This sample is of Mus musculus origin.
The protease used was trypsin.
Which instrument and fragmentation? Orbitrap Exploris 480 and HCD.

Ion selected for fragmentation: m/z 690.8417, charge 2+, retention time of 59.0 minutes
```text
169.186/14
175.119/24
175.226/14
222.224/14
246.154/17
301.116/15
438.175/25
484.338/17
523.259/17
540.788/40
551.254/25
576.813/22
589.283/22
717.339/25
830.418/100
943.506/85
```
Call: NDAHLLQYNHR
Posterior probability: 0.99
Modifications: none
Theoretical neutral mass: 1379.6694 Da
Error: -0.4 ppm
Bonds covered: 6 of 10
Protein match: Galectin-3 (Lgals3, P16110)
Position in protein: 228-238
Order not shown by the fragments: N1-A3, Y8-H10
Peaks accounted for: 175.119 [y1]; 589.283 [y4]; 717.339 [y5]; 830.418 [y6]; 943.506 [y7]; 540.788 [y8++]; 301.116 [b3]; 438.175 [b4]; 551.254 [b5]; 523.259 [a5]